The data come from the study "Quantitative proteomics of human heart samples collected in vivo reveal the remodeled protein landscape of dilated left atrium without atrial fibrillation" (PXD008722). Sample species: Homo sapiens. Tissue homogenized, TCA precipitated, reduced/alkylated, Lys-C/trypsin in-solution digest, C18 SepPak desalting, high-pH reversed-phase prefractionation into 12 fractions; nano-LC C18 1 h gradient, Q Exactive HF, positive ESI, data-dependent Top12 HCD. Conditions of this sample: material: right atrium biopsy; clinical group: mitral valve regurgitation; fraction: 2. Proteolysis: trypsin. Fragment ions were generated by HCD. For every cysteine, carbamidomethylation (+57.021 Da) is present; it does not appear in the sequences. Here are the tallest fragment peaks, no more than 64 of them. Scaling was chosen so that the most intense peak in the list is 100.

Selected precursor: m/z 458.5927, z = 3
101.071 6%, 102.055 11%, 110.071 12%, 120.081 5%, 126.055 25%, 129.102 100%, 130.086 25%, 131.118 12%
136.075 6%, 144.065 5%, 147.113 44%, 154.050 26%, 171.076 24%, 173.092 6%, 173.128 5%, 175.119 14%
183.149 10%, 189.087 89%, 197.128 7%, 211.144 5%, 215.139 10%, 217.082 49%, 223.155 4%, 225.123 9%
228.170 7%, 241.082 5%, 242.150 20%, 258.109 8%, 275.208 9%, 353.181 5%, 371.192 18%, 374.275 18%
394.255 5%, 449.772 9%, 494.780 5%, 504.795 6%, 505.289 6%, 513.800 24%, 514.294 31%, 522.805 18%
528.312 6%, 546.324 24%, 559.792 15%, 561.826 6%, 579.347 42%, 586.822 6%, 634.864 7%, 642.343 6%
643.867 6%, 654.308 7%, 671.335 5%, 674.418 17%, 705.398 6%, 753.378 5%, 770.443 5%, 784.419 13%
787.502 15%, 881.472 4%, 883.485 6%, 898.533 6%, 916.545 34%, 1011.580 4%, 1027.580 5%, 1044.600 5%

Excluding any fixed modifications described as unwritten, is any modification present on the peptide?
Negative.

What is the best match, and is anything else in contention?
#1 SEIQELKGDVKK [99%]

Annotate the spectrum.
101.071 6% [Imm-Q], 102.055 11% [Imm-E], 110.071 12% [unassigned], 120.081 5% [unassigned], 126.055 25% [unassigned], 129.102 100% [y1-H2O], 130.086 25% [y1-NH3], 131.118 12% [unassigned]
136.075 6% [unassigned], 144.065 5% [unassigned], 147.113 44% [y1], 154.050 26% [unassigned], 171.076 24% [unassigned], 173.092 6% [unassigned], 173.128 5% [unassigned], 175.119 14% [unassigned]
183.149 10% [unassigned], 189.087 89% [a2], 197.128 7% [unassigned], 211.144 5% [unassigned], 215.139 10% [unassigned], 217.082 49% [b2], 223.155 4% [unassigned], 225.123 9% [unassigned]
228.170 7% [internal VK], 241.082 5% [unassigned], 242.150 20% [internal IQ], 258.109 8% [internal QE], 275.208 9% [y2], 353.181 5% [internal EIQ-H2O], 371.192 18% [internal EIQ], 374.275 18% [y3]
394.255 5% [y7++], 449.772 9% [y8-H2O++], 494.780 5% [unassigned], 504.795 6% [unassigned], 505.289 6% [unassigned], 513.800 24% [y9-H2O++], 514.294 31% [y9-NH3++], 522.805 18% [y9++]
528.312 6% [y5-H2O], 546.324 24% [y5], 559.792 15% [unassigned], 561.826 6% [unassigned], 579.347 42% [y10++], 586.822 6% [unassigned], 634.864 7% [y11-H2O++], 642.343 6% [unassigned]
643.867 6% [y11++], 654.308 7% [unassigned], 671.335 5% [unassigned], 674.418 17% [y6], 705.398 6% [unassigned], 753.378 5% [unassigned], 770.443 5% [unassigned], 784.419 13% [unassigned]
787.502 15% [y7], 881.472 4% [unassigned], 883.485 6% [unassigned], 898.533 6% [y8-H2O], 916.545 34% [y8], 1011.580 4% [unassigned], 1027.580 5% [y9-NH3], 1044.600 5% [y9]

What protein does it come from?
Xin actin-binding repeat-containing protein 1 (XIRP1, Q702N8), residues 219 to 230.

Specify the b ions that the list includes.
b2.

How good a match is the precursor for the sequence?
A theoretical m/z of 458.5927 puts the error at +0.1 ppm.